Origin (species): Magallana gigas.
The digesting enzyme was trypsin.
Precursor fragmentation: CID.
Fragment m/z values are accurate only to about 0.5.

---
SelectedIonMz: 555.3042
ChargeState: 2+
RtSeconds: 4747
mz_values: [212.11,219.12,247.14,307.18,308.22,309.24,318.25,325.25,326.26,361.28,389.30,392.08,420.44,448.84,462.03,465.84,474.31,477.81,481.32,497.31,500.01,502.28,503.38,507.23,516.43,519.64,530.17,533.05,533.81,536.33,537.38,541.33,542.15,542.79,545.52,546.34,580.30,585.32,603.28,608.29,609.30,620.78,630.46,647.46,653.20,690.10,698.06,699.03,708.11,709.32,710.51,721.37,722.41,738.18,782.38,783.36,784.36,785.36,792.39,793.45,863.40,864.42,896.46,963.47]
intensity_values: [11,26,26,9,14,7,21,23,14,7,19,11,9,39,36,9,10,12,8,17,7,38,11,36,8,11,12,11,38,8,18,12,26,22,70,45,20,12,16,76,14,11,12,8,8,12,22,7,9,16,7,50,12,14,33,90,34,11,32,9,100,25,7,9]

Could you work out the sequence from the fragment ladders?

At charge 2+, a precursor m/z of 555.3042 gives a neutral mass of 1108.594 Da.

y fragments, read from the C-terminus, starting with one water and one proton (19.018):
y2 307.18: +288.16 = tentatively C(+57.02) + K/Q, order unknown
y4 507.23: +200.05 = tentatively A + E, or L/I + S, or T + V, order unknown
y5 608.29: +101.06 = T
y6 721.37: +113.08 = L/I
y7 792.39: +71.02 = A
y8 863.40: +71.01 = A
MH+ exceeds the last y ion by 246.20, corresponding to tentatively D + M, or F + V, or M(+15.99) + V, order unknown

b series read N-terminus first; origin at a proton (1.007):
b2 247.14: +246.13 = tentatively D + M, or F + V, or M(+15.99) + V, order unknown
b3 318.25: +71.11 = A
b4 389.30: +71.05 = A
b5 502.28: +112.98 = L/I
b6 603.28: +101.00 = T
b 963.47: +360.19 = a gap, left open
Remaining mass between the last b ion and MH+ - H2O: 128.12 = K/Q

Between the cleavages of b 963.47 and y 307.18, by the precursor mass: 160.04 = C(+57.02)

Sequence with mass gaps: {246.13}AALT{200.05}C[Carbamidomethyl](K/Q). L stands for leucine or isoleucine, which have the same mass.

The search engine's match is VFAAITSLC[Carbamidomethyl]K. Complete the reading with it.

VF weighs 246.137, for the gap of 246.13.
SL weighs 200.116, for the gap of 200.05.
Total: 1108.595 Da calculated, 1108.594 Da from the precursor.

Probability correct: 0.99
Labelled peaks: 219.12 a2; 247.14 b2; 307.18 y2; 318.25 b3; 389.30 b4; 474.31 a5; 502.28 b5; 503.38 b5 iso1; 507.23 y4; 585.32 b6-18; 603.28 b6; 608.29 y5; 609.30 y5 iso1; 721.37 y6; 722.41 y6 iso1; 792.39 y7; 793.45 y7 iso1; 863.40 y8; 864.42 y8 iso1; 963.47 b9